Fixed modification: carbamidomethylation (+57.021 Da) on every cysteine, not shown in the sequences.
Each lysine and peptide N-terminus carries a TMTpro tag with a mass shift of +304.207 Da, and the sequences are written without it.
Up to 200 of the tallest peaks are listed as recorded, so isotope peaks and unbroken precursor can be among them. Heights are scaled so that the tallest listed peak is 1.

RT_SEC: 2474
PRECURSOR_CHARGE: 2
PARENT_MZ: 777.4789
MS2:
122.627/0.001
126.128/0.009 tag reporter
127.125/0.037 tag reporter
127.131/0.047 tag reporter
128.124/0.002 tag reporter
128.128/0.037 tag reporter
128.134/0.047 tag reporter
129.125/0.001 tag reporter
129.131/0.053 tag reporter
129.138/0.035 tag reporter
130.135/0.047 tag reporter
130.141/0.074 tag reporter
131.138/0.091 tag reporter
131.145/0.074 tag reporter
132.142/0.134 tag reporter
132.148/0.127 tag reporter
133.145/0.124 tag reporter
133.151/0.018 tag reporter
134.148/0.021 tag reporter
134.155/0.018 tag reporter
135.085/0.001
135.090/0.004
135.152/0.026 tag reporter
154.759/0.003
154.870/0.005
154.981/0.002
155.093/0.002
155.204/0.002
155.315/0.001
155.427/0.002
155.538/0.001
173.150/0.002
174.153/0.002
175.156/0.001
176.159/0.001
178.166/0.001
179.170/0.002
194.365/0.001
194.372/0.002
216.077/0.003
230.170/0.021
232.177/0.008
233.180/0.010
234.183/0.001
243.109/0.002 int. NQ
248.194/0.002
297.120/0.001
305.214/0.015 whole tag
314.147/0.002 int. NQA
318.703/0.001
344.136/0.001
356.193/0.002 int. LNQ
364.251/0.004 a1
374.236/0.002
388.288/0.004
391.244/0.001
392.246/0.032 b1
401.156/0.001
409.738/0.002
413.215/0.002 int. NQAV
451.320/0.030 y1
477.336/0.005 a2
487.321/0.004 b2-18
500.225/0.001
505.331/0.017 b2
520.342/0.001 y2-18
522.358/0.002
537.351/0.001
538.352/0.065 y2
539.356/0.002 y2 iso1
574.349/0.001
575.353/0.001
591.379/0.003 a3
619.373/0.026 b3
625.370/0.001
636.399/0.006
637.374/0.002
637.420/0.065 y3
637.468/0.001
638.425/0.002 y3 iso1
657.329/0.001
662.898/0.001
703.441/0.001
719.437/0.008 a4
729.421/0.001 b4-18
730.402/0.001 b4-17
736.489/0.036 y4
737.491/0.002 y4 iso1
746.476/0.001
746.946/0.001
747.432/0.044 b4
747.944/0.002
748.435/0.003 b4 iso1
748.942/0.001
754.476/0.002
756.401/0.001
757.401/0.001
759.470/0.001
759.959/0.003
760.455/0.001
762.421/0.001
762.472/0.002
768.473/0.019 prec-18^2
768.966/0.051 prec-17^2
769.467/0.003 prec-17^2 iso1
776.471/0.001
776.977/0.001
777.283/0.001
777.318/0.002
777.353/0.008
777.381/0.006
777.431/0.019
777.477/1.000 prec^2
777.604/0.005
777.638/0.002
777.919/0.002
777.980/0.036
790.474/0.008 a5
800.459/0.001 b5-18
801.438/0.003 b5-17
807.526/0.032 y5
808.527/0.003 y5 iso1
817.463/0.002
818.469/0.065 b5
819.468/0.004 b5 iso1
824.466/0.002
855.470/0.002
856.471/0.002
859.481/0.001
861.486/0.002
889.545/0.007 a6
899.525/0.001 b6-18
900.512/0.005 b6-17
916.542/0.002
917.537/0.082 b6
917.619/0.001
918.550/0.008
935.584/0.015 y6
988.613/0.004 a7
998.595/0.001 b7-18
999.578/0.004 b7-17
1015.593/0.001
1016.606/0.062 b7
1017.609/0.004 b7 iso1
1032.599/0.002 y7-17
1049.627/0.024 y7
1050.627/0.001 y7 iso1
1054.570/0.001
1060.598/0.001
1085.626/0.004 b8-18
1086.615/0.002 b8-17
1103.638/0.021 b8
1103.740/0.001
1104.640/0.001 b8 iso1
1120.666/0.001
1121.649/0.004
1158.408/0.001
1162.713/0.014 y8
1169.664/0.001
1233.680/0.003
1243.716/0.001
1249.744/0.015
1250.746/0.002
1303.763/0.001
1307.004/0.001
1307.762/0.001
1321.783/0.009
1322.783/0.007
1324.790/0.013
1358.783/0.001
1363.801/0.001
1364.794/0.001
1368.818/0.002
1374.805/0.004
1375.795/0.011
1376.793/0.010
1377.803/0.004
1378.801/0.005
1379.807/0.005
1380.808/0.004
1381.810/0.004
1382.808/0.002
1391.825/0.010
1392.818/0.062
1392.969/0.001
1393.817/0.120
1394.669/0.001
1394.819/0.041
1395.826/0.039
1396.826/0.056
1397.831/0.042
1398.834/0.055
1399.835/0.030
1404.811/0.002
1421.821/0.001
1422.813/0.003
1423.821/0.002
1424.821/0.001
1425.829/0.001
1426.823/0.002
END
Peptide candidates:
1. SLNQAVVSK, 0.99
PTMs: only the fixed ones; Formula: C56[13C]14H122N14[15N]4O20; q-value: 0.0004; From protein: COP9 signalosome complex subunit 2 (Cops2, P61202); Species: Mus musculus; Precursor neutral mass: 1552.943 Da

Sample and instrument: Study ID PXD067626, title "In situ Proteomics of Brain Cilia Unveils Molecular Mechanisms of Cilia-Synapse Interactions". This one is from Mus musculus. Proximity biotinylation with an Arl13b-TurboID knock-in mouse was used to map the proteome of primary cilia in brain and compare it with kidney cilia. Streptavidin-enriched biotinylated proteins from TurboID and control tissues were quantified by multiplexed TMTpro proteomics after high-pH fractionation. Sample conditions: extract: streptavidin-enriched biotinylated proteins; fraction: fraction 8. Proteolytic enzyme: trypsin. These are HCD spectra.